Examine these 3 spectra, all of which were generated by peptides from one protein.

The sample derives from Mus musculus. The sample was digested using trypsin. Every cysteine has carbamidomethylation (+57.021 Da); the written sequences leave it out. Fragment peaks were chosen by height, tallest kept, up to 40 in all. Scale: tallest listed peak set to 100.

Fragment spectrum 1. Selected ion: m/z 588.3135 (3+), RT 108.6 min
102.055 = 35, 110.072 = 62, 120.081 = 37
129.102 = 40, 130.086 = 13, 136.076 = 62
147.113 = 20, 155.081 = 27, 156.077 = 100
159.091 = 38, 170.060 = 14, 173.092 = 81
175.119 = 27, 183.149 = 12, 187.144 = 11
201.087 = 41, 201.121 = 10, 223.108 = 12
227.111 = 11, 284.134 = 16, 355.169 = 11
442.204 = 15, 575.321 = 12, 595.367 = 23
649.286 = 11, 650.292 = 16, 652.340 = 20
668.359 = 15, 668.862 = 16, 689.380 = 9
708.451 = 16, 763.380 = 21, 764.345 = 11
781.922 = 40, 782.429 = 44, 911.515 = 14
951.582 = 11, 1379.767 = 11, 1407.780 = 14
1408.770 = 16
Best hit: AEGGLWLRVEPLSAGAH
Confidence: high
Assignments:
ion	m/z
y1	156.077
y2	227.111
y3	284.134
y4	355.169
y5	442.204
y7	652.340
y11++	575.321
y12++	668.359
y15++	781.922
b2	201.087
b13	1408.770
y8-H2O	763.380
a2	173.092
int. LS	201.121
imm. E	102.055
imm. H	110.072
imm. W	159.091
y12++ 13C	668.862
y15++ 13C	782.429

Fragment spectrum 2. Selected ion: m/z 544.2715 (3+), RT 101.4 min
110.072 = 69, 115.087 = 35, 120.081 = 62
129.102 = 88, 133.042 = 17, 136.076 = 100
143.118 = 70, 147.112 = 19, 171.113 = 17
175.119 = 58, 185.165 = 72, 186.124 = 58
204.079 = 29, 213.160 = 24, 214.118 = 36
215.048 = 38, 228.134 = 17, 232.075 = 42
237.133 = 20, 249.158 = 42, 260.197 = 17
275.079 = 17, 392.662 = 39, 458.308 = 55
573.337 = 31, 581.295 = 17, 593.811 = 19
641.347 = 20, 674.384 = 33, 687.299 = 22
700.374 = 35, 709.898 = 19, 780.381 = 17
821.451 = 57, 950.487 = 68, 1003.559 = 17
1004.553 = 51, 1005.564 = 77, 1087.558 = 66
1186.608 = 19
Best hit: ACNVVHEFTDAVIR
Confidence: high
Assignments:
ion	m/z
y1	175.119
y4	458.308
y5	573.337
y6	674.384
y7	821.451
y8	950.487
y9	1087.558
y10	1186.608
y10++	593.811
y12++	700.374
y13++	780.381
b2	232.075
a2	204.079
int. AV-CO	143.118
int. AV	171.113
int. VI-CO	185.165
int. NV-CO	186.124
int. VI	213.160
int. NV	214.118
int. VH	237.133
int. CN	275.079
imm. H	110.072
imm. F	120.081
imm. C(cam)	133.042

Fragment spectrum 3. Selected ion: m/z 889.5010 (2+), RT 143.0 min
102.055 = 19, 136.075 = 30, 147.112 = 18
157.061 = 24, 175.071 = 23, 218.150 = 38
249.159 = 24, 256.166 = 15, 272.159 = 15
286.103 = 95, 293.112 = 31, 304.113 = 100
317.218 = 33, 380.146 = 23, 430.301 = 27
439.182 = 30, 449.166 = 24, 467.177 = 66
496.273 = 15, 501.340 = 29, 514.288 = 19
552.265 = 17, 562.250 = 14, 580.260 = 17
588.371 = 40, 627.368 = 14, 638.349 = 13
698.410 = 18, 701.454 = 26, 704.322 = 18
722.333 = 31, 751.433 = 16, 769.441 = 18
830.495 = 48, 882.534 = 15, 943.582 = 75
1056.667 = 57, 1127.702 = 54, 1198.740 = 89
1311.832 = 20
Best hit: SSEYIAAILELSALVAK
Confidence: high
Assignments:
ion	m/z
y1	147.112
y2	218.150
y3	317.218
y4	430.301
y5	501.340
y6	588.371
y7	701.454
y8	830.495
y9	943.582
y10	1056.667
y11	1127.702
y12	1198.740
y13	1311.832
b2	175.071
b3	304.113
b4	467.177
b5	580.260
b7	722.333
b2-H2O	157.061
b3-H2O	286.103
b4-H2O	449.166
b5-H2O	562.250
b7-H2O	704.322
a4	439.182
a5	552.265
int. IAA	256.166
int. LSA	272.159
int. EY	293.112
int. SEY	380.146
imm. E	102.055
imm. Y	136.075

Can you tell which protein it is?
Leukotriene-B4 omega-hydroxylase 3 (Cyp4f14, Q9EP75).

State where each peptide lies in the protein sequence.
SSEYIAAILELSALVAK (218-234), ACNVVHEFTDAVIR (259-272), AEGGLWLRVEPLSAGAH (508-524).

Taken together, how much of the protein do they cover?
They account for 48 of the protein's 524 residues (9%).